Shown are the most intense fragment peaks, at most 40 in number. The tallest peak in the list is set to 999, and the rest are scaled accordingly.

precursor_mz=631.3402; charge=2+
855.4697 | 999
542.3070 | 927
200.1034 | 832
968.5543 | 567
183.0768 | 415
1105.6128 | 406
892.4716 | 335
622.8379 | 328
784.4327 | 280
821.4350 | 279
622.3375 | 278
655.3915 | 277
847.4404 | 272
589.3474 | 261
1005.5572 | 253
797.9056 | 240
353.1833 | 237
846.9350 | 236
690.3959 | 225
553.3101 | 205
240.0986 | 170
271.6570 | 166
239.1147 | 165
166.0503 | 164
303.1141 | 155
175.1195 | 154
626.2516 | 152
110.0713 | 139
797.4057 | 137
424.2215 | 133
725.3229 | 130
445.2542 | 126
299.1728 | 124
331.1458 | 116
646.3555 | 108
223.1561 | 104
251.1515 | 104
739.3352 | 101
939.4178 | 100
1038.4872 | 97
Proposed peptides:
* QQLAMTPGFLR (very strong, 99%)
Modified residues: none
Formula: C56H92N16O15S
Share of listed intensity explained: 27%
From protein: GCN5-related N-acetyltransferase (Rv0133, P96810)
Stretches of unproven order: P7-L10
Annotated peaks:
175.12: y1+
239.11: b2-H2O+
240.10: b2-NH3+
353.18: b3-NH3+
424.22: b4-NH3+
589.35: y5+
622.34: p-H2O++
622.84: p-H2O++ isotope
690.40: y6+
821.44: y7+
892.47: y8+
1005.56: y9+

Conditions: The sample was obtained from Mycobacterium tuberculosis H37Rv. Digestion was done with trypsin. The instrument was Orbitrap Eclipse.